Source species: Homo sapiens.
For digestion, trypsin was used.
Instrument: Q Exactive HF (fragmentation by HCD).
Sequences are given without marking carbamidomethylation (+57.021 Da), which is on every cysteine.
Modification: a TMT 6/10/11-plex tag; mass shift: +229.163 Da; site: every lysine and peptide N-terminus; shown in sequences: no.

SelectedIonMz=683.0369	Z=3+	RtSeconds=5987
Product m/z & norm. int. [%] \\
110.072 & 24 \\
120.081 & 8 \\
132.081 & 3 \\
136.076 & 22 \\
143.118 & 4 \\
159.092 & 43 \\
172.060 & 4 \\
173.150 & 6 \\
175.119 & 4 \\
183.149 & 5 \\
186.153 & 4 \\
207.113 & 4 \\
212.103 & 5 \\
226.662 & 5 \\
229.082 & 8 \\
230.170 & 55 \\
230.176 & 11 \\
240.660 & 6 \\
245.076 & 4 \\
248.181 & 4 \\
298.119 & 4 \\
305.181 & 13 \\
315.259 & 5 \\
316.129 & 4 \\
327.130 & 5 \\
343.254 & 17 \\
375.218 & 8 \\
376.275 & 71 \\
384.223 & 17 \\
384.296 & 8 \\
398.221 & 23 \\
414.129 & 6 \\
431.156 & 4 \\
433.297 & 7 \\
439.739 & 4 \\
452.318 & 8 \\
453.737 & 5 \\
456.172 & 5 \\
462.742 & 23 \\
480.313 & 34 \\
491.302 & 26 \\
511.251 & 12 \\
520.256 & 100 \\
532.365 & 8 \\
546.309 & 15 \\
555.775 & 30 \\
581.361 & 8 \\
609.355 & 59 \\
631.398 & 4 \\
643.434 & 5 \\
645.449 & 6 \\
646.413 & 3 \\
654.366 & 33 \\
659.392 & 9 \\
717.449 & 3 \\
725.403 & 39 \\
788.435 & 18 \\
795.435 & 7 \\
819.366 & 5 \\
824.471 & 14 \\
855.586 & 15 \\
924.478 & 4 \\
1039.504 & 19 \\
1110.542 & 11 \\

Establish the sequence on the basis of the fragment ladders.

The precursor sits at m/z 683.0369 with charge 3+, so the neutral mass is 2046.089 Da.

y ladder from the C-terminus, baseline water + proton = 19.018:
y1 376.275: +357.257 = K(+229.16)
y2 491.302: +115.027 = D
y3 654.366: +163.064 = Y
y4 725.403: +71.037 = A
y5 824.471: +99.068 = V
From the final y ion to the full peptide (MH+): 1222.63 = a gap, not read here

b ladder as read from the N-terminus, with a proton (1.007) as the base:
b1 343.254: +342.247 = L/I with the terminal +229.16
b2 480.313: +137.059 = H
b3 609.355: +129.042 = E
b4 795.435: +186.080 = W
b5 924.478: +129.043 = E
b6 1039.504: +115.026 = D
b7 1110.542: +71.038 = A

The complement of y 824.471 lies 113.09 from b 1110.542: L/I

LHEWEDALVAYDK matches; calculated mass 2046.083 Da. Note that the steps do not separate L from I.

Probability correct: 0.99
Fragment annotation: 376.28 (y1) | 491.30 (y2) | 654.37 (y3) | 725.40 (y4) | 824.47 (y5) | 343.25 (b1) | 480.31 (b2) | 240.66 (b2++) | 609.36 (b3) | 305.18 (b3++) | 795.44 (b4) | 398.22 (b4++) | 924.48 (b5) | 462.74 (b5++) | 1039.50 (b6) | 520.26 (b6++) | 1110.54 (b7) | 555.78 (b7++) | 453.74 (b5-H2O++) | 511.25 (b6-H2O++) | 315.26 (a1) | 452.32 (a2) | 581.36 (a3) | 245.08 (internal-ED) | 298.12 (internal-EW-H2O) | 316.13 (internal-EW) | 431.16 (internal-WED) | 110.07 (H immonium) | 136.08 (Y immonium) | 159.09 (W immonium) | 230.17 (cleaved tag)